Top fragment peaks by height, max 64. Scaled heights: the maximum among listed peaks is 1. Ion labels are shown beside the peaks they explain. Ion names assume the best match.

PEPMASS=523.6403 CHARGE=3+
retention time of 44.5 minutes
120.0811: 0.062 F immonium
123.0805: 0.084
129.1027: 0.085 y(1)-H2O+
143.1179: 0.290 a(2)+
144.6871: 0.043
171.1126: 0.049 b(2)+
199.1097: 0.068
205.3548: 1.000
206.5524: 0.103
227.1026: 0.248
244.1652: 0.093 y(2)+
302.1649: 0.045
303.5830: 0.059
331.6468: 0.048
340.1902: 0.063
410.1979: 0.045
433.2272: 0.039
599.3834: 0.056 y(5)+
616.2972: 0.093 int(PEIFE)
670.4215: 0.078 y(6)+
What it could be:
- AVPEIFEIANIKPK [90%]
Molecular formula: C74H121N17O20; Monoisotopic mass: 1567.8974 Da; Mass error: +1.1 ppm; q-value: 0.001; Organism: Pyrococcus furiosus; Neutral mass: 1567.899 Da

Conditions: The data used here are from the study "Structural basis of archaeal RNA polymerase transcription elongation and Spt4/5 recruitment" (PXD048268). The sample was sourced from Pyrococcus furiosus. Sample conditions: strain: HisOnly; material: His-tag affinity eluate from cell lysate; genotype: plasmid expressing 6xHis-tag only; treatment: pulldown bait: His-tag only (control); time: 12 hours growth; medium: half-strength SME with yeast extract, peptone, pyruvate; setting: 95 °C, anaerobic. The protein sample was treated with trypsin for digestion. For these measurements the instrument was Q Exactive HF.